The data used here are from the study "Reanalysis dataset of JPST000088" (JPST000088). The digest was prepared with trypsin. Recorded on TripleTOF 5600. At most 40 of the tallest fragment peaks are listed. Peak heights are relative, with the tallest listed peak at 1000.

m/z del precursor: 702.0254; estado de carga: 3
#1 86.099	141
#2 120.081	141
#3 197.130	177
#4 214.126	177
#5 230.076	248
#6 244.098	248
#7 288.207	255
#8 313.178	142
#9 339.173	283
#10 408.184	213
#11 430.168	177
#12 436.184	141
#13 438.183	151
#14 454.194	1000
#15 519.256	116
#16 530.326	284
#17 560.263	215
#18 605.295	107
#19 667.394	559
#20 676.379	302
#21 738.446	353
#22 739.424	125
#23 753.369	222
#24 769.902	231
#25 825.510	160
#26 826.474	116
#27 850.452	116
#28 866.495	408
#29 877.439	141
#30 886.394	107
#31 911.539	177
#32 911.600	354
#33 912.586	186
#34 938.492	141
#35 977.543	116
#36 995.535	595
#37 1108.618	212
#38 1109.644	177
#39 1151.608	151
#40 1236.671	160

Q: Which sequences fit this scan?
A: (-17.03)-QLNDLWDQIEQAHLELR
Probability: 0.99

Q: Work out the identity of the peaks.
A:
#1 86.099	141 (imm(L/I))
#2 120.081	141 (?)
#3 197.130	177 (a2)
#4 214.126	177 (?)
#5 230.076	248 (?)
#6 244.098	248 (?)
#7 288.207	255 (y2)
#8 313.178	142 (?)
#9 339.173	283 (b3)
#10 408.184	213 (?)
#11 430.168	177 (?)
#12 436.184	141 (b4-H2O)
#13 438.183	151 (?)
#14 454.194	1000 (b4)
#15 519.256	116 (?)
#16 530.326	284 (y4)
#17 560.263	215 (?)
#18 605.295	107 (?)
#19 667.394	559 (y5)
#20 676.379	302 (?)
#21 738.446	353 (y6)
#22 739.424	125 (?)
#23 753.369	222 (b6)
#24 769.902	231 (?)
#25 825.510	160 (?)
#26 826.474	116 (?)
#27 850.452	116 (?)
#28 866.495	408 (y7)
#29 877.439	141 (?)
#30 886.394	107 (?)
#31 911.539	177 (?)
#32 911.600	354 (?)
#33 912.586	186 (?)
#34 938.492	141 (?)
#35 977.543	116 (y8-H2O)
#36 995.535	595 (y8)
#37 1108.618	212 (y9)
#38 1109.644	177 (?)
#39 1151.608	151 (?)
#40 1236.671	160 (y10)

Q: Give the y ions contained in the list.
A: y2, y4, y5, y6, y7, y8, y9 and y10.